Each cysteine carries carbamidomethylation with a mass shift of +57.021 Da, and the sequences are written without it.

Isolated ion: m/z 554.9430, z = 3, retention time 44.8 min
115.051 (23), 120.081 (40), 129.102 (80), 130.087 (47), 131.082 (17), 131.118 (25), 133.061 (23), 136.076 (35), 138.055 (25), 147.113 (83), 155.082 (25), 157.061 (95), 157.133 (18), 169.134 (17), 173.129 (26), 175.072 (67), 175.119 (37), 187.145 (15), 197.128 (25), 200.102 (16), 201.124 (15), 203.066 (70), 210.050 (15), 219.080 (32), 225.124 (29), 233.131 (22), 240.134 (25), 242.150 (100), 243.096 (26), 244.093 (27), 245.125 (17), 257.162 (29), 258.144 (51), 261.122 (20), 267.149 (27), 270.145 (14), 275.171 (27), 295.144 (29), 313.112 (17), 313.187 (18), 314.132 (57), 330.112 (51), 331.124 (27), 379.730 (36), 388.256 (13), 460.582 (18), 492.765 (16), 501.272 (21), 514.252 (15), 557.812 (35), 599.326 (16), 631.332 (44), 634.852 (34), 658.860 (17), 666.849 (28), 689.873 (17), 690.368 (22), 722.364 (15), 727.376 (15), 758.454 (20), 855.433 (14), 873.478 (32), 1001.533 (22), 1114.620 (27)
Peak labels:
147.113 y_1 +K
275.171 y_2 +Q
388.256 y_3 +I
758.454 y_6 +DRV
379.730 y_6²⁺
873.478 y_7 +D
1001.533 y_8 +Q
501.272 y_8²⁺
1114.620 y_9 +L
557.812 y_9²⁺
631.332 y_10²⁺ +M(ox)
666.849 y_11²⁺ +A
203.066 b_2 +SD
331.124 b_3 +Q
129.102 y_1-H2O
130.087 y_1-NH3
257.162 y_2-H2O
258.144 y_2-NH3
634.852 y_11-CH4SO²⁺
722.364 y_12-NH3²⁺
313.112 b_3-H2O
175.072 a_2
Putative IDs:
* SDQAM(ox)LQDDRVIQK - 99%
Modified residues: oxidation on M5
Formula: C67H115N21O26S
Theoretical neutral mass: 1661.8043 Da
Error: +1.7 ppm
Matched intensity: 42%
Bonds covered: 10 of 13
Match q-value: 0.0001
Source protein: Myosin-11 (nmy-1, Q20641)
Residues: 374-387

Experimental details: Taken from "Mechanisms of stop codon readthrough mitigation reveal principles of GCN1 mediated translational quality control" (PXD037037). Species listed for the study: Caenorhabditis elegans and Homo sapiens. The protease used was trypsin. The instrument was Q Exactive HF, and the fragmentation method was HCD.